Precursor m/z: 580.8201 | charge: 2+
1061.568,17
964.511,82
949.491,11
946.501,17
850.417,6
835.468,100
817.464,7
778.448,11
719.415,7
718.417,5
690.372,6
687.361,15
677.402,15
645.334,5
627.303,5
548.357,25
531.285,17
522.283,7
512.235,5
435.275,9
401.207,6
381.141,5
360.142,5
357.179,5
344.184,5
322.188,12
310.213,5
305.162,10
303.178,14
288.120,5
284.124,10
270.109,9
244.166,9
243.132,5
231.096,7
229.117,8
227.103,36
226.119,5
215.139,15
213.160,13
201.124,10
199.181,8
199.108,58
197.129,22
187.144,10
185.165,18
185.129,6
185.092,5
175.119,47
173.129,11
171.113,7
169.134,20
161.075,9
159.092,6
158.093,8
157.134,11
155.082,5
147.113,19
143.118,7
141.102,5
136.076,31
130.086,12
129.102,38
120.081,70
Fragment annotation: 175.119 -> y1; 322.188 -> y2; 435.275 -> y3; 548.357 -> y4; 677.402 -> y5; 778.448 -> y6; 835.468 -> y7; 964.511 -> y8; 1061.568 -> y9; 531.285 -> y9(2+); 197.129 -> b2; 158.093 -> y1-17; 305.162 -> y2-17; 817.464 -> y7-18; 946.501 -> y8-18; 522.283 -> y9-18(2+); 169.134 -> a2; 199.108 -> int(PE-28); 215.139 -> int(EL-28); 227.103 -> int(PE); 231.096 -> int(TE); 243.132 -> int(EL); 270.109 -> int(EGT-18); 284.124 -> int(PEG); 288.120 -> int(EGT); 344.184 -> int(TEL); 401.207 -> int(GTEL); 627.303 -> int(PEGTEL); 120.081 -> imm F
Suggested sequence: VPEGTELIFR
Probability correct: 99%
PTMs: none | Theoretical neutral mass: 1159.6237 Da | Error: +1.7 ppm | Bonds covered: 9 of 9 | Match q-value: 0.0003 | From protein: Bacterial repeat domain-containing protein (TDE_0741, Q73PQ6) | Neutral mass: 1159.626 Da | Residues whose order the peaks leave open: none

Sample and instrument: This one is from Treponema denticola ATCC 35405. The sample: strain: ATCC 35405. Protein digestion was performed with trypsin. Fragmentation was carried out by HCD, with Q Exactive as the instrument.